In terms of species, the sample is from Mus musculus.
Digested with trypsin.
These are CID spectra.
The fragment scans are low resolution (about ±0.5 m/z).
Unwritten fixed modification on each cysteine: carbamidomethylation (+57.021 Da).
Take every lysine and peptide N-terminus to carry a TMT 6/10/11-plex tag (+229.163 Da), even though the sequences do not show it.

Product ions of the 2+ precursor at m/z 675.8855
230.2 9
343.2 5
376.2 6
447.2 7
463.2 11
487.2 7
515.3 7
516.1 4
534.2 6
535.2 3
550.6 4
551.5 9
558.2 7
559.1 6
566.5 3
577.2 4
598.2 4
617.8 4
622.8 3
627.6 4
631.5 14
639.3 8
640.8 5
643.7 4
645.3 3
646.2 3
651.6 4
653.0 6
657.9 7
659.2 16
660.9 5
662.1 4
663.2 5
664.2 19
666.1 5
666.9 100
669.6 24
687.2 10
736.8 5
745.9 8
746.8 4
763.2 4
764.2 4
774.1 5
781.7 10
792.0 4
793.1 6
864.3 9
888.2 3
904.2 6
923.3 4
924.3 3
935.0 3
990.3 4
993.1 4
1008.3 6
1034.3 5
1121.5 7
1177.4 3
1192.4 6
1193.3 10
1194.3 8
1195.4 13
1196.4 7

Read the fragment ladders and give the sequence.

The uncharged mass of the precursor at m/z 675.8855 (2+) is 1349.756 Da.

y ladder, read from the C-terminal end, beginning with water plus a proton (19.018):
y1 376.2: +357.2 = K(+229.16)
y2 463.2: +87.0 = S
y3 577.2: +114.0 = N
y4 664.2: +87.0 = S
y6 864.3: +200.1 = a gap consistent with A + E, or L/I + S, or T + V
Intact peptide (MH+) less the final y ion: 486.5 = a gap consistent with A + W, or C(+57.02) + P, or E + Q, or R + T, after taking off the terminal +229.16

b series (read from the N-terminus; start 1.007, a proton):
b 487.2: +486.2 = a gap consistent with A + W, or C(+57.02) + P, or E + Q, or R + T, after taking off the terminal +229.16
b 558.2: +71.0 = A
b 687.2: +129.0 = E

Sequence with mass gaps: {486.2}AESNSK.

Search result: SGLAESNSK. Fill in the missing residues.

486.2 = [TMT6plex]-SGL (calculated 486.300)
Total: 1349.756 Da calculated, 1349.756 Da from the precursor.

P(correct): 99%
Labelled peaks:
y1: 376.2
y2: 463.2
b3: 487.2
b4: 558.2
y3: 577.2
a5: 659.2
y4: 664.2
precursor-18^2: 666.9
b5: 687.2
y6: 864.3